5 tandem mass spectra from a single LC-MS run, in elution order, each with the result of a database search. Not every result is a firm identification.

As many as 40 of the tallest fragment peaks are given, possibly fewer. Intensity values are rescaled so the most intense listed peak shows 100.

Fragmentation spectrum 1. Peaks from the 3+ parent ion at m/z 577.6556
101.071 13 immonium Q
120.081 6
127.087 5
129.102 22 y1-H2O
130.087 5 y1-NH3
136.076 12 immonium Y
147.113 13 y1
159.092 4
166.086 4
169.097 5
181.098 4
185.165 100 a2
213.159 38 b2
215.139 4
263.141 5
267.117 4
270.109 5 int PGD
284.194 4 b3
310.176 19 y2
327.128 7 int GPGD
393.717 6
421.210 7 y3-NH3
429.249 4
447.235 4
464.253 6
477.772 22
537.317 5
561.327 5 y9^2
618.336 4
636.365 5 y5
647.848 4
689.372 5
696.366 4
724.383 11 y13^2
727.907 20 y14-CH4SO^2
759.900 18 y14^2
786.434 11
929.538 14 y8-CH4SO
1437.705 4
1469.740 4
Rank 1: VIAGPGDKPM(+15.99)IVVQYK (85%)

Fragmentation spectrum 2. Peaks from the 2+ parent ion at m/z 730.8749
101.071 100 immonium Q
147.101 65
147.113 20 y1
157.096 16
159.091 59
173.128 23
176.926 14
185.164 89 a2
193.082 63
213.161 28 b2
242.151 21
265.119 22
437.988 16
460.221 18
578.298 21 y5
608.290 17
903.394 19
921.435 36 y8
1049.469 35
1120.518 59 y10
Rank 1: VLQAQDDLVNSMK (90%)

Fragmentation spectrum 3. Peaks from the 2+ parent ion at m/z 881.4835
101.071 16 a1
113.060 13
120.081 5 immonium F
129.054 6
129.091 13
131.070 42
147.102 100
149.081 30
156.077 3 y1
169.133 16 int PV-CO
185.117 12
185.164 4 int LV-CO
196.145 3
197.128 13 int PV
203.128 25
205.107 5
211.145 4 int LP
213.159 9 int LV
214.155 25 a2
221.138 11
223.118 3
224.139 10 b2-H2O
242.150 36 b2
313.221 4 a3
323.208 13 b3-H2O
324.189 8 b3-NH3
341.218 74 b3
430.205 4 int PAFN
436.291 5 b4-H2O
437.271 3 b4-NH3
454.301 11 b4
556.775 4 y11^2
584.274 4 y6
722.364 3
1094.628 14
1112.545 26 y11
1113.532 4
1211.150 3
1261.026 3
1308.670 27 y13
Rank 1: QLVLPVPAFNVINGGSH (85%)

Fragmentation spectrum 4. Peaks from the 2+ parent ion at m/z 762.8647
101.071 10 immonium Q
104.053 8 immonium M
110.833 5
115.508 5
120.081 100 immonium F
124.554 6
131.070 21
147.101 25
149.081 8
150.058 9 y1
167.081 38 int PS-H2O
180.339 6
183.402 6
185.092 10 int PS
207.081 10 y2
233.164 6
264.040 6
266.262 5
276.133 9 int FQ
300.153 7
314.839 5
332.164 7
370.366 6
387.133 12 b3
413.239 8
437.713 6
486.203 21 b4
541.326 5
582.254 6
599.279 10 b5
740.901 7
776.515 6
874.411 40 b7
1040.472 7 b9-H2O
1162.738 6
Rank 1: C(+57.02)PEVLFQPSFIGM (99%)

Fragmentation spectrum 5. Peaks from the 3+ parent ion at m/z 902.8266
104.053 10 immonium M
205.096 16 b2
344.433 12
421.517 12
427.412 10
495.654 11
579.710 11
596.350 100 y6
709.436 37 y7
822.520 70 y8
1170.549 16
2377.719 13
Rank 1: GFLGQPQLENALTGMDLVIIPAGVPR (60%)

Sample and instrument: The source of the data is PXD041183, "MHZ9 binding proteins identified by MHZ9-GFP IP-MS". The sample under study is from Oryza sativa. The study identifies proteins that bind the rice protein MHZ9 by immunoprecipitation and mass spectrometry. Ethylene-treated etiolated seedlings expressing GFP-MHZ9 were to be compared with wild-type seedlings as negative control. Sample conditions: material: etiolated seedlings; treatment: ethylene; dose: 10 μL/L; time: 8 h ethylene, 2-day-old seedlings; extract: GFP-Trap immunoprecipitation. Protease for the digest: trypsin. Data were collected on Q Exactive.